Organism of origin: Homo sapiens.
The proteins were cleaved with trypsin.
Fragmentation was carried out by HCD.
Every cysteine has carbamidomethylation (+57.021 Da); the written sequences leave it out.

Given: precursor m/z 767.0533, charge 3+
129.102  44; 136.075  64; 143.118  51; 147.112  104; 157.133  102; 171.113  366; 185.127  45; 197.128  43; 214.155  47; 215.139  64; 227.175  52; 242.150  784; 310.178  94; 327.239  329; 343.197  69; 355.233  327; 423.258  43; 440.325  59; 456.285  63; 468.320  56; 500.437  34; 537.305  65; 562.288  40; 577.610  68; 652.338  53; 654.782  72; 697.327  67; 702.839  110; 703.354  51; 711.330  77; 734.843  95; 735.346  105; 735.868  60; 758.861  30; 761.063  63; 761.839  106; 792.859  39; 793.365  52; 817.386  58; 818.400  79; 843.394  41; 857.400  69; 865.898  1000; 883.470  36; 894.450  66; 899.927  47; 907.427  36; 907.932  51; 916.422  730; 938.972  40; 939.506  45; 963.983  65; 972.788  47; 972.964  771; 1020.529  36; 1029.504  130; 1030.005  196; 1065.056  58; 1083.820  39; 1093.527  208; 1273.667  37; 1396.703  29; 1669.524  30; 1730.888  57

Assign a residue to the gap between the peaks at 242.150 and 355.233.
The peaks are 113.083 apart, matching leucine or isoleucine (L/I) with residue mass 113.084.

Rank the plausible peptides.
LGAILTPNDGRCHLEDNLYK
Probability correct: 0.99
Other candidates: none close

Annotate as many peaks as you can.
865.90 y14^2, 242.15 b3, 972.96 y16^2, 916.42 y15^2, 171.11 b2, 327.24 a4, 355.23 b4, 1093.53 y19^2, 1030.01 y17^2 13C, 1029.50 y17^2, 702.84 y11^2, 147.11 y1, 157.13 internal-AI-CO, 310.18 y2, 857.40 y14-NH3^2, 894.45 y7, 537.31 y4, 215.14 internal-LT, 136.08 Y immonium, 761.06 prec-H2O^3, 440.33 a5, 817.39 y13^2, 468.32 b5, 652.34 y5, 227.18 internal-IL, 703.35 b13^2, 907.93 y15-H2O^2 13C, 143.12 a2, 214.16 a3, 185.13 internal-AI, 129.10 y1-H2O, 423.26 y3, 197.13 internal-LT-H2O, 907.43 y15-H2O^2

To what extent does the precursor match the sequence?
The theoretical m/z is 767.0548, which gives an error of -2.0 ppm.

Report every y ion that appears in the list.
y1, y2, y3, y4, y5, y7, y11, y13, y14, y15, y16, y17 and y19.